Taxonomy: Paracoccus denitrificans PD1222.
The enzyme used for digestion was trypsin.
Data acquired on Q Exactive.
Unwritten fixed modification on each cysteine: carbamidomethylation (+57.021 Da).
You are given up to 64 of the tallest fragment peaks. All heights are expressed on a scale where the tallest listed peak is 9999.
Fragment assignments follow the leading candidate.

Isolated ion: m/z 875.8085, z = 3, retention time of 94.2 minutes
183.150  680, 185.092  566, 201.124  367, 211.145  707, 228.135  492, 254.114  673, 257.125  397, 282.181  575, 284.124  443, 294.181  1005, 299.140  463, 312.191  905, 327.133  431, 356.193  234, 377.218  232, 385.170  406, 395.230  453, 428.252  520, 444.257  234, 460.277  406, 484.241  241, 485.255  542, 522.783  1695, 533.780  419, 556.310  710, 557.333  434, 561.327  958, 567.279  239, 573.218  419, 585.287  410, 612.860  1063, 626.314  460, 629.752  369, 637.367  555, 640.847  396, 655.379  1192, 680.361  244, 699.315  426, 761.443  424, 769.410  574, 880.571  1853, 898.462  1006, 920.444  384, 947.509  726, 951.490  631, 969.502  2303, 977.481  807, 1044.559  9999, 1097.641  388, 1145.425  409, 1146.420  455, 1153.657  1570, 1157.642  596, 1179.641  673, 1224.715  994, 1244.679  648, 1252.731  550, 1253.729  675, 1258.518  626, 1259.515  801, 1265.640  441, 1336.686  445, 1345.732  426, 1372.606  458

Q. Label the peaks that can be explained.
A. 460.277 -> y4+, 561.327 -> y5+, 761.443 -> y7+, 947.509 -> y9+, 1044.559 -> y10+, 522.783 -> y10++, 1157.642 -> y11+, 1244.679 -> y12+, 1345.732 -> y13+, 201.124 -> b2+, 428.252 -> b4+, 556.310 -> b5+, 655.379 -> b6+, 898.462 -> b9+, 969.502 -> b10+, 1179.641 -> b12+, 282.181 -> b3-H2O+, 637.367 -> b6-H2O+, 951.490 -> b10-H2O+, 183.150 -> int(PL-CO), 211.145 -> int(PL), 228.135 -> int(VQ), 257.125 -> int(QQ), 284.124 -> int(PAD), 294.181 -> int(PLT-H2O), 312.191 -> int(PLT), 356.193 -> int(VQQ), 385.170 -> int(PADT), 484.241 -> int(PADTV), 585.287 -> int(PADTVT)

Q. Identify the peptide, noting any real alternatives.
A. LSVQQVGGEAPLTTSLPADTVTLAEK
Confidence: 99%
Alternative assignments: n/a
Probably co-isolated: GGHATEDTCTDLLVGSEPLILTAPR, 3+, precursor 875.11. Ions: 444.257 -> y4+, 1145.425 -> b11+, 1153.657 -> y11+, 1252.731 -> y12+